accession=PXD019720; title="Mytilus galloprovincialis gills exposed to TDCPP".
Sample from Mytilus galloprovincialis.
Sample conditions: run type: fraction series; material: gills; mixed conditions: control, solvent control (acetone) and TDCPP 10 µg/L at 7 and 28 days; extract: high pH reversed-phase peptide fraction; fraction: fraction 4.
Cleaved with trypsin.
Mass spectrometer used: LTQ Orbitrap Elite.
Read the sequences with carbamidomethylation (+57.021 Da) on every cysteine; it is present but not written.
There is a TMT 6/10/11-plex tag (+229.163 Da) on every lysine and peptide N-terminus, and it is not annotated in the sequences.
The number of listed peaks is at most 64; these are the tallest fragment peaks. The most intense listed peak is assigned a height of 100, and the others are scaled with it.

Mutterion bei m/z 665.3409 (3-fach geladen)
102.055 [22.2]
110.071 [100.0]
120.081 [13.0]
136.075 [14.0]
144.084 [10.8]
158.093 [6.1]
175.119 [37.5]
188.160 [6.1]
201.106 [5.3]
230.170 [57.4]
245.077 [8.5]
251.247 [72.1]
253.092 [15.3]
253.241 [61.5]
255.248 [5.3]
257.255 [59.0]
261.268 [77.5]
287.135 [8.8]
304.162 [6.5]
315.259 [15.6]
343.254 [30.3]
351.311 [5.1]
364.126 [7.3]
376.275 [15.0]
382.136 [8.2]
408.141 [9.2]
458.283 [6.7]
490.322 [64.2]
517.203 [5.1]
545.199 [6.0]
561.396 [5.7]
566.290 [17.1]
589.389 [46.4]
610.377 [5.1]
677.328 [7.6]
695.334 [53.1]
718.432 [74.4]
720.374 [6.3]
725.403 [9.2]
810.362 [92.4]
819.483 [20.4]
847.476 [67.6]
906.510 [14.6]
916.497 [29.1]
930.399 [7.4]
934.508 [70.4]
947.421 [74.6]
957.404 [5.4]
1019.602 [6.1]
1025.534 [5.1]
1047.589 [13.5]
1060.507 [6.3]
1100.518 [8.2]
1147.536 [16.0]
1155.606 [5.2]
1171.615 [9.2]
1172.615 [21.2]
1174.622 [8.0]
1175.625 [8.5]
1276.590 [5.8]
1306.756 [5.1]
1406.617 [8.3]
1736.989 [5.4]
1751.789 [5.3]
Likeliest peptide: LFVEESIHDEYVER (prob. 0.99)
Elemental formula: C87[13C]4H137N20[15N]O29
Monoisotopic mass: 1992.9996 Da
Bond coverage: 12 of 13
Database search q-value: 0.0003
Neutral mass: 1993.001 Da
Matched peaks:
- 175.119: y1
- 304.162: y2
- 566.290: y4
- 695.334: y5
- 810.362: y6
- 947.421: y7
- 1060.507: y8
- 1147.536: y9
- 1276.590: y10
- 343.254: b1
- 490.322: b2
- 589.389: b3
- 718.432: b4
- 847.476: b5
- 934.508: b6
- 1047.589: b7
- 158.093: y1-NH3
- 287.135: y2-NH3
- 677.328: y5-H2O
- 930.399: y7-NH3
- 916.497: b6-H2O
- 315.259: a1
- 561.396: a3
- 819.483: a5
- 906.510: a6
- 1019.602: a7
- 245.077: int DE
- 253.092: int HD
- 364.126: int HDE-H2O
- 382.136: int HDE
- 408.141: int DEY
- 545.199: int HDEY
- 102.055: imm E
- 110.071: imm H
- 120.081: imm F
- 136.075: imm Y
- 230.170: whole tag